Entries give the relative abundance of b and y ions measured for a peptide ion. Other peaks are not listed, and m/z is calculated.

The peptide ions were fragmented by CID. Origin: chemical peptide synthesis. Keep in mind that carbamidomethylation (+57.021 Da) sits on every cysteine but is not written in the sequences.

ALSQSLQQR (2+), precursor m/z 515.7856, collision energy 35
(175.119) 60 y(1), (185.128) 154 b(2), (272.160) 95 b(3)
(303.178) 290 y(2), (316.180) 1 y(5)(2+), (380.209) 84 y(6)(2+)
(400.219) 91 b(4), (423.725) 999 y(7)(2+), (431.236) 501 y(3)
(480.267) 90 y(8)(2+), (487.251) 102 b(5), (544.320) 260 y(4)
(600.335) 187 b(6), (631.352) 685 y(5), (728.394) 139 b(7)
(759.411) 187 y(6), (846.443) 600 y(7), (856.452) 84 b(8)
(959.527) 1 y(8)

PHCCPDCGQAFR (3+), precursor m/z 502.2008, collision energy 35
(161.597) 1 y(2)(2+), (175.119) 66 y(1), (197.116) 3 y(3)(2+)
(198.078) 2 b(3)(2+), (235.119) 144 b(2), (261.145) 32 y(4)(2+)
(278.094) 23 b(4)(2+), (289.656) 35 y(5)(2+), (322.187) 267 y(2)
(326.620) 37 b(5)(2+), (369.671) 291 y(6)(2+), (384.134) 812 b(6)(2+)
(393.224) 853 y(3), (395.150) 76 b(3), (427.185) 11 y(7)(2+)
(464.149) 999 b(7)(2+), (475.711) 861 y(8)(2+), (492.660) 409 b(8)(2+)
(521.283) 292 y(4), (555.180) 635 b(4), (556.689) 607 b(9)(2+)
(578.305) 810 y(5), (592.208) 248 b(10)(2+), (635.742) 108 y(10)(2+)
(652.233) 13 b(5), (665.742) 91 b(11)(2+), (704.271) 12 y(11)(2+)
(738.335) 484 y(6), (767.260) 223 b(6), (853.362) 44 y(7)
(927.291) 50 b(7), (950.415) 18 y(8), (984.312) 30 b(8)
(1112.371) 1 b(9), (1183.408) 1 b(10)

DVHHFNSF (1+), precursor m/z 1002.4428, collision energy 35
(352.162) 161 b(3), (367.161) 4 y(3), (489.220) 574 b(4)
(514.230) 19 y(4), (636.289) 867 b(5), (651.289) 999 y(5)
(750.332) 646 b(6), (788.347) 797 y(6), (837.364) 495 b(7)
(887.416) 794 y(7)

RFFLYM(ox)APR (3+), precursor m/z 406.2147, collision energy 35
(172.108) 13 y(3)(2+), (175.119) 15 y(1), (226.126) 4 b(3)(2+)
(245.626) 269 y(4)(2+), (272.172) 144 y(2), (282.668) 37 b(4)(2+)
(304.177) 11 b(2), (327.157) 365 y(5)(2+), (343.209) 584 y(3)
(364.200) 360 b(5)(2+), (383.699) 26 y(6)(2+), (437.718) 999 b(6)(2+)
(451.245) 160 b(3), (457.234) 10 y(7)(2+), (473.236) 100 b(7)(2+)
(490.244) 879 y(4), (521.763) 12 b(8)(2+), (564.329) 942 b(4)
(653.308) 129 y(5), (727.393) 228 b(5), (766.392) 3 y(6)
(874.428) 14 b(6), (945.465) 6 b(7)

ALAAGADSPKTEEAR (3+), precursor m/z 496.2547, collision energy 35
(185.128) 163 b(2), (246.156) 14 y(2), (256.166) 80 b(3)
(303.148) 1 y(5)(2+), (327.203) 71 b(4), (375.199) 2 y(3)
(384.224) 9 b(5), (415.722) 4 y(7)(2+), (441.738) 1 b(10)(2+)
(455.261) 9 b(6), (459.238) 14 y(8)(2+), (504.241) 1 y(4)
(516.751) 22 y(9)(2+), (552.270) 44 y(10)(2+), (570.288) 6 b(7)
(580.781) 265 y(11)(2+), (605.289) 3 y(5), (616.299) 187 y(12)(2+)
(621.304) 9 b(13)(2+), (651.818) 999 y(13)(2+), (657.320) 3 b(8)
(708.360) 15 y(14)(2+), (830.437) 1 y(7), (882.468) 1 b(10)
(917.469) 1 y(8)

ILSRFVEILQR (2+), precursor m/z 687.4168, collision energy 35
(227.175) 77 b(2), (303.178) 49 y(2), (314.207) 25 b(3)
(416.262) 162 y(3), (423.248) 18 b(7)(2+), (470.309) 170 b(4)
(529.346) 999 y(4), (530.817) 233 y(8)(2+), (536.332) 24 b(9)(2+)
(574.333) 188 y(9)(2+), (600.361) 62 b(10)(2+), (617.377) 61 b(5)
(658.388) 330 y(5), (716.445) 104 b(6), (757.457) 266 y(6)
(845.488) 966 b(7), (904.525) 573 y(7), (958.572) 418 b(8)
(1060.626) 2 y(8), (1071.656) 363 b(9), (1147.658) 23 y(9)
(1199.715) 477 b(10), (1260.742) 2 y(10)

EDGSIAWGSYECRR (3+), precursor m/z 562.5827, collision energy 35
(166.114) 1 y(2)(2+), (175.119) 7 y(1), (245.077) 15 b(2)
(246.129) 4 y(3)(2+), (302.098) 6 b(3), (310.650) 7 y(4)(2+)
(331.220) 4 y(2), (389.130) 4 b(4), (392.182) 14 y(5)(2+)
(435.698) 35 y(6)(2+), (464.209) 581 y(7)(2+), (491.251) 42 y(3)
(502.214) 15 b(5), (557.248) 681 y(8)(2+), (573.251) 3 b(6)
(592.767) 999 y(9)(2+), (620.293) 8 y(4), (649.309) 240 y(10)(2+)
(692.825) 36 y(11)(2+), (721.336) 127 y(12)(2+), (759.331) 3 b(7)
(778.849) 48 y(13)(2+), (816.352) 1 b(8), (870.389) 1 y(6)
(903.384) 1 b(9), (927.410) 1 y(7), (1066.448) 1 b(10)
(1195.490) 1 b(11)